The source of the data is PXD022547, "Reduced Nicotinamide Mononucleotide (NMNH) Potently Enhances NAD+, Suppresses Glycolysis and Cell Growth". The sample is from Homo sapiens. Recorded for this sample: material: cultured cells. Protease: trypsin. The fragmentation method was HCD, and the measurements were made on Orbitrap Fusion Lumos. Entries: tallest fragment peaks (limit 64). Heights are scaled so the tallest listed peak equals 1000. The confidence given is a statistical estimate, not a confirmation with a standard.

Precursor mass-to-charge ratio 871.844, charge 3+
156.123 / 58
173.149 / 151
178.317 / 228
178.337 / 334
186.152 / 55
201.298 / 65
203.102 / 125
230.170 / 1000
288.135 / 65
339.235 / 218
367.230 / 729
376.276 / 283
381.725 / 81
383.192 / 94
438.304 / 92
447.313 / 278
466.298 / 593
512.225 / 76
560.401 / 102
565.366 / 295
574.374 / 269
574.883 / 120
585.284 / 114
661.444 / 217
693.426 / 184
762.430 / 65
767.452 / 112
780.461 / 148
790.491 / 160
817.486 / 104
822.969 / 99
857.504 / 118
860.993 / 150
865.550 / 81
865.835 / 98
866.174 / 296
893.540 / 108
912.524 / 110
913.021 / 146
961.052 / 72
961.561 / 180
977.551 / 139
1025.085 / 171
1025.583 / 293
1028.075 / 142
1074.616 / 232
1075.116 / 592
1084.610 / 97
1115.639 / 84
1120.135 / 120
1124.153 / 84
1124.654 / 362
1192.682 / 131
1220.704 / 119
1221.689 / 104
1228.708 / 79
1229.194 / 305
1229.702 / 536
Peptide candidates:
1) [+229.1629]-HVVQSISTQQEK[+229.1629]ETIAK[+229.1629]	99%
Formula: C106[13C]12H200N27[15N]3O35; Cleavages seen: 13 of 16; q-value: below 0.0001; Protein: ATP synthase peripheral stalk subunit b, mitochondrial (ATP5PB, P24539); Protein's organism: Homo sapiens; Precursor neutral mass: 2612.510 Da; Order not fixed by the main ion series: T8-E11
Peak identities: {"cleaved tag": 230.170, "a1": 339.235, "b1": 367.230, "y1": 376.276, "b5-H2O^2+": 381.725, "a2": 438.304, "y2": 447.313, "b2": 466.298, "y3": 560.401, "b3": 565.366, "y6^2+": 574.374, "y4": 661.444, "b4": 693.426, "b5": 780.461, "y5": 790.491, "y10^2+": 817.486, "y11^2+": 860.993, "a6": 865.550, "prec-H2O^3+": 865.835, "prec-NH3^3+": 866.174, "b6": 893.540, "b12^2+": 912.524, "b12^2+ iso1": 913.021, "y13^2+": 961.052, "y14^2+": 1025.085, "y14^2+ iso1": 1025.583, "y15^2+": 1074.616, "y16-NH3^2+": 1115.639, "y16^2+": 1124.153}